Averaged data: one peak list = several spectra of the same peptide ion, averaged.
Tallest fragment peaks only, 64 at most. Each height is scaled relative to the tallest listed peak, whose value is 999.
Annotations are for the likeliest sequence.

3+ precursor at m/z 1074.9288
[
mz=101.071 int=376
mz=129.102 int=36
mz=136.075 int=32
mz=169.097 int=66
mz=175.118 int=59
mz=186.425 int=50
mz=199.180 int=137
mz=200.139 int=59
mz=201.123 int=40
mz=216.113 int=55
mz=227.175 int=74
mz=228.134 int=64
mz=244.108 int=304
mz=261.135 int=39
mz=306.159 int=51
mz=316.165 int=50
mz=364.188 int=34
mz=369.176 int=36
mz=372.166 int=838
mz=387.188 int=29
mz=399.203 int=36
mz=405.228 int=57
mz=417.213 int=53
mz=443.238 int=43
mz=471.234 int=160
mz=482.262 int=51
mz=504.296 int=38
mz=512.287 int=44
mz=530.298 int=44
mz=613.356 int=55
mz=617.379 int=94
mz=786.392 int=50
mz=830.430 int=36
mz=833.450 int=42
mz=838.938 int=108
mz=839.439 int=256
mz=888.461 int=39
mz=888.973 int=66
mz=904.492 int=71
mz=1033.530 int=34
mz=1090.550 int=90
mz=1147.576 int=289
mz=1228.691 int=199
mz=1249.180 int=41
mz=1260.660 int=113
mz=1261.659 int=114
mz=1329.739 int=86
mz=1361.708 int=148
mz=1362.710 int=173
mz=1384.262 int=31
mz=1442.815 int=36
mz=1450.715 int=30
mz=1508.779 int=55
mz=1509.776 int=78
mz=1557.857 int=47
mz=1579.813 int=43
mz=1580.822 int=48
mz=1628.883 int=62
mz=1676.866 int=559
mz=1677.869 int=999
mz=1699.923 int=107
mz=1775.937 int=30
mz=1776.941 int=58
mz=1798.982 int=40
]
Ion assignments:
y11 1228.691
y12 +T 1329.739
y13 +L 1442.815
y14 +D 1557.857
y15 +A 1628.883
y16 +A 1699.923
y17 +V 1798.982
y23^2 1249.180
b2 +II 227.175
b6 613.356
y1-H2O 129.102
a2 199.180
imm(Q) 101.071
Call: IIDLSAIQ(deam)DEVILVAADLTPSETAQLNLKK
Reliability: highly likely, 90%
Not ruled out: none
Modified residues: deamidation on Q8; Calculated monoisotopic mass: 3221.7646 Da; Explained intensity: 18%; From protein: Phosphoenolpyruvate-protein phosphotransferase (ptsI, P08839); Location: 146-175; Residues the ladder does not order: D3-A6, Q8-L13, P20-K30

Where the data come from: Sample from Escherichia coli. Fragmentation | HCD.